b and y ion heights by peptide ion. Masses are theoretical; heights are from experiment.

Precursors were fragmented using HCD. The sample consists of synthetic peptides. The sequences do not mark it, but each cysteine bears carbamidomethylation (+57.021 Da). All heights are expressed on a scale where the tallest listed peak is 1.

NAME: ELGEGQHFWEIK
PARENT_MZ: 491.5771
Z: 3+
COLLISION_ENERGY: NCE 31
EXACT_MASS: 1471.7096
mz	Intensity	assignment
615.799	1.000	y10++
522.767	0.590	y8++
260.197	0.470	y2
147.113	0.420	y1
722.387	0.260	y5
859.446	0.260	y6
430.227	0.250	y6++
575.319	0.180	y4
1084.485	0.110	b9
389.239	0.080	y3
587.288	0.070	y9++
1044.526	0.060	y8
898.405	0.050	b8
243.134	0.040	b2
672.341	0.040	y11++
361.697	0.010	y5++
END

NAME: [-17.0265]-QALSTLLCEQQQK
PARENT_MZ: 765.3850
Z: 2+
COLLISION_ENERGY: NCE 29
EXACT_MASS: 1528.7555
mz	Intensity	assignment
820.362	1.000	y6
933.446	0.880	y7
1046.530	0.440	y8
296.160	0.340	b3
660.331	0.280	y5
147.113	0.250	y1
467.227	0.180	y7++
1147.578	0.170	y9
531.289	0.160	y4
597.324	0.150	b6
484.240	0.110	b5
710.408	0.100	b7
275.171	0.070	y2
383.193	0.070	b4
403.230	0.070	y3
END

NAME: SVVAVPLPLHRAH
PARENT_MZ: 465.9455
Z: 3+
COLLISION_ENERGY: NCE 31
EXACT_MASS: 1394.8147
mz	Intensity	assignment
365.709	1.000	y6++
156.077	0.975	y1
470.777	0.938	y8++
730.411	0.825	y6
187.108	0.425	b2
940.548	0.400	y8
520.312	0.200	y9++
605.364	0.125	y11++
286.176	0.112	b3
357.213	0.100	b4
422.251	0.075	y7++
555.830	0.075	y10++
633.358	0.075	y5
843.495	0.075	y7
383.215	0.062	y3
260.641	0.025	y4++
END

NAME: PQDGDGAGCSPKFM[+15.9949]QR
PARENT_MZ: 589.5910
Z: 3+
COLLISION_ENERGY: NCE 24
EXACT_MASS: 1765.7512
mz	Intensity	assignment
771.327	1.000	y14++
226.119	0.290	b2
627.790	0.270	y11++
835.357	0.240	y15++
713.814	0.210	y13++
341.146	0.080	b3
563.760	0.080	y9++
513.194	0.070	b5
685.303	0.060	y12++
411.718	0.050	y6++
822.429	0.040	y6
597.281	0.030	y4
535.250	0.020	y8++
599.279	0.020	y10++
455.234	0.010	y7++
END

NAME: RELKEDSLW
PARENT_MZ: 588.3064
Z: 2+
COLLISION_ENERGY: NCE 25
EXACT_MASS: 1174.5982
mz	Intensity	assignment
486.261	1.000	b8++
205.097	0.460	y1
971.516	0.260	b8
386.203	0.220	b6++
771.400	0.210	b6
318.181	0.180	y2
399.235	0.180	b3
527.330	0.170	b4
429.719	0.140	b7++
656.373	0.120	b5
858.432	0.110	b7
286.151	0.050	b2
328.690	0.030	b5++
405.213	0.030	y3
520.240	0.010	y4
777.378	0.010	y6
END

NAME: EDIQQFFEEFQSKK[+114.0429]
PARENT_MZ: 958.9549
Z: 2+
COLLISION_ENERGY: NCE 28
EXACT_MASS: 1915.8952
mz	Intensity	assignment
1156.563	1.000	y8
1303.632	0.830	y9
1009.495	0.580	y7
476.283	0.500	y3
1431.690	0.450	y10
751.410	0.410	y5
880.452	0.410	y6
261.156	0.280	y1
245.077	0.270	b2
389.251	0.270	y2
614.278	0.260	b5
761.346	0.260	b6
604.341	0.220	y4
486.219	0.210	b4
780.378	0.190	y11++
836.920	0.170	y12++
358.161	0.160	b3
908.415	0.100	b7
716.349	0.090	y10++
1037.457	0.090	b8
1166.500	0.090	b9
1559.749	0.090	y11
1313.568	0.050	b10
652.320	0.020	y9++
894.434	0.020	y13++
1441.627	0.020	b11
END

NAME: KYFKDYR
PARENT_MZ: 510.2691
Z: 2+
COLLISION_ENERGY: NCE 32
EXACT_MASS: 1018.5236
mz	Intensity	assignment
728.373	1.000	y5
338.182	0.940	y2
581.304	0.220	y4
292.166	0.150	b2
453.209	0.100	y3
175.119	0.090	y1
682.356	0.090	b5
439.234	0.080	b3
364.690	0.020	y5++
END

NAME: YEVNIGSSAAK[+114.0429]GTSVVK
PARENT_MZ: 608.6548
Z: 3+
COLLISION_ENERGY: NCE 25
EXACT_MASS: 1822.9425
mz	Intensity	assignment
766.426	1.000	y15++
293.113	0.650	b2
603.328	0.390	y12++
716.891	0.390	y14++
590.351	0.330	y6
659.870	0.220	y13++
830.947	0.180	y16++
1205.648	0.140	y12
832.489	0.120	y7
903.526	0.120	y8
392.182	0.100	b3
452.267	0.100	y8++
147.113	0.080	y1
416.748	0.080	y7++
506.225	0.070	b4
619.309	0.070	b5
974.563	0.060	y9
1061.595	0.060	y10
246.181	0.050	y2
487.785	0.050	y9++
574.817	0.050	y11++
432.282	0.040	y4
531.301	0.040	y10++
533.329	0.040	y5
1148.627	0.040	y11
345.250	0.020	y3
617.807	0.020	b11++
921.431	0.020	b9
992.468	0.020	b10
1318.733	0.020	y13
763.362	0.010	b7
850.394	0.010	b8
END

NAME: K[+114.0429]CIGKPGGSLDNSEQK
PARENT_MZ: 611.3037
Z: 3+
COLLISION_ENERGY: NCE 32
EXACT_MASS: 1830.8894
mz	Intensity	assignment
566.267	1.000	y11++
1131.528	0.920	y11
715.368	0.830	y14++
795.383	0.630	y15++
573.281	0.570	b4
605.289	0.440	y5
658.826	0.430	y13++
516.260	0.370	b3
720.316	0.350	y6
403.176	0.300	b2
1034.475	0.300	y10
147.113	0.250	y1
275.171	0.250	y2
246.127	0.160	y4++
701.376	0.160	b5
614.311	0.150	b11++
714.849	0.140	b13++
977.453	0.140	y9
491.246	0.130	y4
833.400	0.130	y7
671.333	0.120	b12++
779.370	0.120	b14++
630.315	0.110	y12++
500.256	0.080	b9++
920.432	0.080	y8
912.472	0.050	b8
843.399	0.040	b15++
399.718	0.030	b6++
404.214	0.030	y3
556.798	0.030	b10++
END

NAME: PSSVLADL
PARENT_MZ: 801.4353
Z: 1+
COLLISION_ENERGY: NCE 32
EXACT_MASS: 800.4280
mz	Intensity	assignment
371.193	1.000	b4
272.124	0.590	b3
484.277	0.390	b5
670.341	0.310	b7
555.314	0.230	b6
185.092	0.220	b2
247.129	0.100	y2
431.250	0.100	y4
END

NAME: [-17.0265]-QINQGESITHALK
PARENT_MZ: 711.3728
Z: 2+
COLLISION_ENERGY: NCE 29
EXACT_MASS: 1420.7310
mz	Intensity	assignment
955.521	1.000	y9
769.457	0.620	y7
339.166	0.440	b3
569.341	0.440	y5
147.113	0.410	y1
524.246	0.300	b5
467.225	0.260	b4
599.315	0.260	y11++
331.234	0.240	y3
468.293	0.220	y4
898.499	0.210	y8
260.197	0.200	y2
225.123	0.170	b2
682.425	0.170	y6
542.293	0.140	y10++
1162.549	0.130	b11
1275.633	0.130	b12
653.289	0.120	b6
1083.579	0.100	y10
954.453	0.060	b9
478.264	0.040	y9++
END

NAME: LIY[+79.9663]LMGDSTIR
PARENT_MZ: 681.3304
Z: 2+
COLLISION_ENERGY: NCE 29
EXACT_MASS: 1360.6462
mz	Intensity	assignment
1135.485	1.000	y9
470.205	0.600	b3
648.331	0.550	y6
779.372	0.490	y7
892.456	0.410	y8
227.175	0.280	b2
583.289	0.260	b4
624.788	0.250	y10++
476.283	0.160	y4
175.119	0.080	y1
591.310	0.050	y5
714.330	0.040	b5
1248.569	0.040	y10
389.251	0.020	y3
288.203	0.010	y2
END

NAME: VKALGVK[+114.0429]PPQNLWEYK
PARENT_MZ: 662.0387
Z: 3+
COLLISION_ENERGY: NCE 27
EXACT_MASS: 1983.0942
mz	Intensity	assignment
1174.589	1.000	y9
587.798	0.740	y9++
708.867	0.320	y10++
810.520	0.290	b7
1077.536	0.260	y8
568.382	0.180	b6
852.425	0.180	y6
228.171	0.170	b2
310.176	0.170	y2
878.973	0.160	y14++
843.454	0.140	y13++
625.298	0.110	y4
405.763	0.100	b7++
469.313	0.100	b5
147.113	0.080	y1
299.208	0.080	b3
738.382	0.080	y5
786.912	0.080	y12++
539.272	0.070	y8++
412.292	0.050	b4
439.219	0.050	y3
454.290	0.050	b8++
566.846	0.050	b10++
680.409	0.040	b12++
943.020	0.040	y15++
980.484	0.040	y7
1416.727	0.040	y10
623.867	0.020	b11++
773.449	0.020	b13++
END

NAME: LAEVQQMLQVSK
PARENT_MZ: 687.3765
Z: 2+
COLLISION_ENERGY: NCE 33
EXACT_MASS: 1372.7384
mz	Intensity	assignment
185.128	1.000	b2
314.171	0.890	b3
234.145	0.460	y2
961.514	0.460	y8
833.455	0.400	y7
705.396	0.370	y6
574.356	0.320	y5
461.272	0.310	y4
333.213	0.300	y3
1060.582	0.280	y9
1189.625	0.170	y10
413.239	0.140	b4
147.113	0.130	y1
1260.662	0.070	y11
800.397	0.060	b7
669.357	0.050	b6
481.260	0.040	y8++
541.298	0.040	b5
630.834	0.030	y11++
913.481	0.020	b8
1041.540	0.020	b9
530.795	0.010	y9++
END